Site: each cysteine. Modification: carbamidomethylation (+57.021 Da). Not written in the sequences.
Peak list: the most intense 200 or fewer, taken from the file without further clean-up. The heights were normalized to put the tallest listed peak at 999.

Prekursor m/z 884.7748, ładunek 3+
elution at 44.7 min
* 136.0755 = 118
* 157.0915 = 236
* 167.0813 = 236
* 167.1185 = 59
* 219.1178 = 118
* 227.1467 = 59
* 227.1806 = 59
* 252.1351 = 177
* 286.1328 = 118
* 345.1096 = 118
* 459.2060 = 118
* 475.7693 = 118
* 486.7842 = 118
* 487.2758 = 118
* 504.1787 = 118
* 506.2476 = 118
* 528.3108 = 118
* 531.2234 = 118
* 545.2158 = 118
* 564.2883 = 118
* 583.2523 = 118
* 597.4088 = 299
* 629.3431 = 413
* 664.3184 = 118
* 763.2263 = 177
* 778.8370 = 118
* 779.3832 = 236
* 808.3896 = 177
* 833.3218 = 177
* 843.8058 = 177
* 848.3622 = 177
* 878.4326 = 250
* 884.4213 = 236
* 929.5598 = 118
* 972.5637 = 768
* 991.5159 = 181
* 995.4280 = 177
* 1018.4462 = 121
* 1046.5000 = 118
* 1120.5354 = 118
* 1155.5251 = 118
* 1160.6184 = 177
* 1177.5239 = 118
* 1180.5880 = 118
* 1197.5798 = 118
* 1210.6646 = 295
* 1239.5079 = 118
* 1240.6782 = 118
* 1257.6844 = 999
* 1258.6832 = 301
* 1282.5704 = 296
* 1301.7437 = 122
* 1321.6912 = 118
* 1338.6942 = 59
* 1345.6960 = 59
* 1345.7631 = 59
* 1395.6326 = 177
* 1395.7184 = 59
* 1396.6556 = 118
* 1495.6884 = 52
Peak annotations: 597.41: y5; 972.56: y8; 486.78: y8²⁺; 1160.62: y10; 1257.68: y11; 629.34: y11²⁺; 848.36: b6; 995.43: b7; 1282.57: b10; 1395.63: b11; 1240.68: y11-NH3; 136.08: imm. Y; 1258.68: y11 isotope
Leading candidate: WYNPTWFSEAIPSTPYDPLVLR
How sure: high, 90%
Mods: none | Error: -1.3 ppm | Matched intensity: 40%

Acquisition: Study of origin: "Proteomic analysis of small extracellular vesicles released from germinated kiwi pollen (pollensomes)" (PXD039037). The sample was taken from Actinidia chinensis. Extracellular vesicles (pollensomes) were isolated from the medium of kiwi pollen germinated in vitro and profiled by proteomics. The aim was to characterise the vesicle proteome and its markers such as ALIX homolog. Conditions of this sample: material: extracellular vesicles from pollen; treatment: germinated pollen; medium: germination medium (10% sucrose, boric acid, calcium nitrate). The peptides come from proteins digested with trypsin. Acquisition was done on TripleTOF 6600.